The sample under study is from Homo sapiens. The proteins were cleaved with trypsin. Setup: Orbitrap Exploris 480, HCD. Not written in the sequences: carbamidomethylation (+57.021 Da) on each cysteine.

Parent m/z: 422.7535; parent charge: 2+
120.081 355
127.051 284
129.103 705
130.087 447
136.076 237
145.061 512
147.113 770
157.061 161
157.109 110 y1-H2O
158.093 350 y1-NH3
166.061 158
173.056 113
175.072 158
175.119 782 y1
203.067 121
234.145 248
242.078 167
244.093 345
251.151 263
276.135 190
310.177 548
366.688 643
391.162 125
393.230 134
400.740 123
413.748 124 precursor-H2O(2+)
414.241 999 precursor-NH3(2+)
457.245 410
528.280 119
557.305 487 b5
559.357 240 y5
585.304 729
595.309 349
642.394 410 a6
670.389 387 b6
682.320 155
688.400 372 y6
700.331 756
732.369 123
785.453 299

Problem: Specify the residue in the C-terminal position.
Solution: Residue: arginine (R).

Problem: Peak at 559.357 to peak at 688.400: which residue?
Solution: The interval measures 129.043 and matches glutamate (E), residue mass 129.043.

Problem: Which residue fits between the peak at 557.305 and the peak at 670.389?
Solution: Peak-to-peak difference 113.084; matches leucine or isoleucine (L/I), residue mass 113.084.

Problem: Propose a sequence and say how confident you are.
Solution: RETLGLR, probability 99%

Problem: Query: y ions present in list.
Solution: y1, y5 and y6.

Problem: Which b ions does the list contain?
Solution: b5 and b6.

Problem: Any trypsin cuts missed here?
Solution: Uncut after R1; total 1.